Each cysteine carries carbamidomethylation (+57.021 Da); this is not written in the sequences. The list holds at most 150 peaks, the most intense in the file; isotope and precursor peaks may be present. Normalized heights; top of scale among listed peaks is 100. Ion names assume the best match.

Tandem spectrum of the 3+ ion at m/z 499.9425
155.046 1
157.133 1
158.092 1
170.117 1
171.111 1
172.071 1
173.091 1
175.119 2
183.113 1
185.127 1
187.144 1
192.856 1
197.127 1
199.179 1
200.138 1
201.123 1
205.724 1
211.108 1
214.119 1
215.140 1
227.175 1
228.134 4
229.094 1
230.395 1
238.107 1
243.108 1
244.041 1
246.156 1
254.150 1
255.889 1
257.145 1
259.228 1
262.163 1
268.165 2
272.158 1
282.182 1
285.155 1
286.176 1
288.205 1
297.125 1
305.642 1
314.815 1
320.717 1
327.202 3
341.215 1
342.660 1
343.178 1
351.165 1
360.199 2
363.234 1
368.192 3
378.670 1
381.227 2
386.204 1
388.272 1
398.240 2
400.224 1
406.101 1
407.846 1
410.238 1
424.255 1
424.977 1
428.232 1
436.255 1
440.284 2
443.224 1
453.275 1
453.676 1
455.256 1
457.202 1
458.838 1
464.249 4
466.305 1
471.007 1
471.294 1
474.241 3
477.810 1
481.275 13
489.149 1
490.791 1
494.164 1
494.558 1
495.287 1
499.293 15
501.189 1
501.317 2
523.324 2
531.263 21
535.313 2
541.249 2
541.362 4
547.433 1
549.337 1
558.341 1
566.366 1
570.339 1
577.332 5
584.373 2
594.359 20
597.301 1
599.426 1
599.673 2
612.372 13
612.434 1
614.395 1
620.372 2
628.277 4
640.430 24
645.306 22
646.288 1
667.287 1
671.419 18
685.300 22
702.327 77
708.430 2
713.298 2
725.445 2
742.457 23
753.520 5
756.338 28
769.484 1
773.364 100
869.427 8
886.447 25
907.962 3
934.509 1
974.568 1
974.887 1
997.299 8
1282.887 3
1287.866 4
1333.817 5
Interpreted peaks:
175.119 → y1 +R
246.156 → y2 +A
360.199 → y3 +N
474.241 → y4 +N
531.263 → y5 +G
645.306 → y6 +N
702.327 → y7 +G
773.364 → y8 +A
886.447 → y9 +I
228.134 → b2 +LN
327.202 → b3 +V
398.240 → b4 +A
612.372 → b6 +TI
158.092 → y1-17
628.277 → y6-17
685.300 → y7-17
756.338 → y8-17
378.670 → y8-17(2+)
869.427 → y9-17
211.108 → b2-17
481.275 → b5-18
594.359 → b6-18
708.430 → b7-17
200.138 → a2
584.373 → a6
157.133 → IA-28 internal
171.111 → VA internal
172.071 → GN internal
173.091 → AT internal
185.127 → IA internal
187.144 → TI-28 internal
197.127 → TI-18 internal
199.179 → II-28 internal
214.119 → NV internal
215.140 → TI internal
227.175 → II internal
229.094 → NN internal
243.108 → AGN internal
254.150 → VAT-18 internal
268.165 → ATI-18 internal
272.158 → VAT internal
285.155 → NVA internal
286.176 → ATI internal
386.204 → NVAT internal
Best hit: LNVATIIAGNGNNAR
Estimated probability: 99%
Could also be: -
Formula: C62H108N22O21
Monoisotopic mass: 1496.8059 Da
Mass error: -0.2 ppm
Share of listed intensity explained: 67%
Bonds covered: 12 of 14
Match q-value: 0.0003
Taxon: Physcomitrium patens
Residues the ladder does not order: L1-N2, T5-I6

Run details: The biological material was derived from Physcomitrium patens. The proteins were cleaved with trypsin. The spectra were recorded on LTQ Orbitrap Velos.